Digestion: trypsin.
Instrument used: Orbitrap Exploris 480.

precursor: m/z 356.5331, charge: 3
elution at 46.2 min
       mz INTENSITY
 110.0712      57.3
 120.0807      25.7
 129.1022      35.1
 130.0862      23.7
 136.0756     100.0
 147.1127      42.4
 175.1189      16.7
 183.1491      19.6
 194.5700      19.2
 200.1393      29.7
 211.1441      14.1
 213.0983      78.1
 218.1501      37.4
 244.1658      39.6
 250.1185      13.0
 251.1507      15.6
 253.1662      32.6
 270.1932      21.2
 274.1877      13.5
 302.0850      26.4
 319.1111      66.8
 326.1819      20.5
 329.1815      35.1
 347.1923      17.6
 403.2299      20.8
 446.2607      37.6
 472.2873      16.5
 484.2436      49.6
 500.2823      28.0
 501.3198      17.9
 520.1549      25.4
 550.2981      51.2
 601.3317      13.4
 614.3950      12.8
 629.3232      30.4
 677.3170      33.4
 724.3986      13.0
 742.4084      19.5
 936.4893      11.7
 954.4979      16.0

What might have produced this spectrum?
IRTEELIHG (prob. 0.99)

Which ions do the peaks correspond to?
213.0983 y2 | 110.0712 immonium H | 550.2981 y5-H2O | 253.1662 b2-NH3 | 629.3232 b5 | 500.2823 b4 | 270.1932 b2 | 326.1819 y3 | 742.4084 b6 | 472.2873 a4 | 954.4979 y8 | 601.3317 a5 | 724.3986 b6-H2O | 936.4893 y8-H2O

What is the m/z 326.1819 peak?
Peak at m/z 326.1819, assigned y3: the last 3 residues (IHG), charge 1+.

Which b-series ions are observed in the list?
b2, b4, b5 and b6.

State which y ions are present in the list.
y2, y3 and y8.